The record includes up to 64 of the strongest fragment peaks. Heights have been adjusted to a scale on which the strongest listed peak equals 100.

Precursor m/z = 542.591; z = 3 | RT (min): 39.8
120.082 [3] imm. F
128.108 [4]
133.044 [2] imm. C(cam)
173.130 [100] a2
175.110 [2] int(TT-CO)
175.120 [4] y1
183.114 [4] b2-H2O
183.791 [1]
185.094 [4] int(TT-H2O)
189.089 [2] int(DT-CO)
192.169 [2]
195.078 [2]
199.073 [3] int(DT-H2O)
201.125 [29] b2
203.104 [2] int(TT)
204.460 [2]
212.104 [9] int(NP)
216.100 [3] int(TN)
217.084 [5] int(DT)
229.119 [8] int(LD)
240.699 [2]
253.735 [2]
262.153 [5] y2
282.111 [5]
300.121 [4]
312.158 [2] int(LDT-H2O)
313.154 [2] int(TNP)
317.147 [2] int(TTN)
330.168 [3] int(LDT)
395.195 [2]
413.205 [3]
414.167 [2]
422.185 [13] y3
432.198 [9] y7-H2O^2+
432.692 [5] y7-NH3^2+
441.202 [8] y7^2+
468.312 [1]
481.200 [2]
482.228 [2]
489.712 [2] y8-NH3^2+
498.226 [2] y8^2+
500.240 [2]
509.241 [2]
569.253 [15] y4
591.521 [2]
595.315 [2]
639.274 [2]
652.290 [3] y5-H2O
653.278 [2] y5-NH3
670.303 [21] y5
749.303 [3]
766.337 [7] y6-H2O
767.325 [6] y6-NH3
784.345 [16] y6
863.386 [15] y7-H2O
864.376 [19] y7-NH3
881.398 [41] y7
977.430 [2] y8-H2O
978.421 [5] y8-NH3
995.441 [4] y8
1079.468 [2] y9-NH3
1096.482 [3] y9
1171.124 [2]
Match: SILDTTNPNTFC(cam)SR
ID confidence: very high, 99%
PTMs: carbamidomethylation on C12
Chemical formula: C67H108N20O25S
Calculated monoisotopic mass: 1624.7515 Da
Cleavages seen: 10 of 13
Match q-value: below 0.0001

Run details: Proteins were subjected to digestion with trypsin. These are HCD spectra acquired on Orbitrap Exploris 480.